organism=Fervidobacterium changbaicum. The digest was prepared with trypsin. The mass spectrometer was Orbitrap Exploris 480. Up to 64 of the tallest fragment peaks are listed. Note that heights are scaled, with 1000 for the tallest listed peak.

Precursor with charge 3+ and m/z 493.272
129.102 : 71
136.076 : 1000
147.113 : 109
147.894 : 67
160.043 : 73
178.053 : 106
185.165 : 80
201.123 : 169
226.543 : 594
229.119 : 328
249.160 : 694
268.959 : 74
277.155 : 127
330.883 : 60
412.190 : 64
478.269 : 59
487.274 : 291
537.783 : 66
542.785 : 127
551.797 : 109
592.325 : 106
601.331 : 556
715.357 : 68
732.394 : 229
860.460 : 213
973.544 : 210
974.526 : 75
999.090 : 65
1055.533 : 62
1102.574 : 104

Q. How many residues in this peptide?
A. 12 residues in total.

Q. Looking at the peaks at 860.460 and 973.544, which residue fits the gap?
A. Observed difference: 113.084. Matching residue: leucine or isoleucine (L/I). Residue mass: 113.084.

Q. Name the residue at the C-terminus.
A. That is lysine (K).

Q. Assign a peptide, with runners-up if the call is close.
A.
1. YIVEIQGERKDK [near certain, 99%]

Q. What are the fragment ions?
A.
136.076 → immonium Y
249.160 → a2
601.331 → y10++
229.119 → VE internal
487.274 → y8++
732.394 → y6
860.460 → y7
973.544 → y8
201.123 → VE-CO internal
277.155 → b2
147.113 → y1
551.797 → y9++
592.325 → y10-H2O++
129.102 → y1-H2O
478.269 → y8-H2O++

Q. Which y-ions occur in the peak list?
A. y1, y6, y7, y8, y9 and y10.

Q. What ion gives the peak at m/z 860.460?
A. m/z 860.460: y7, the last 7 residues (QGERKDK), charge 1+.

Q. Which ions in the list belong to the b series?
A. b2.

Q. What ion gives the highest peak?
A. At m/z 136.076: immonium Y, corresponding to the immonium ion of tyrosine.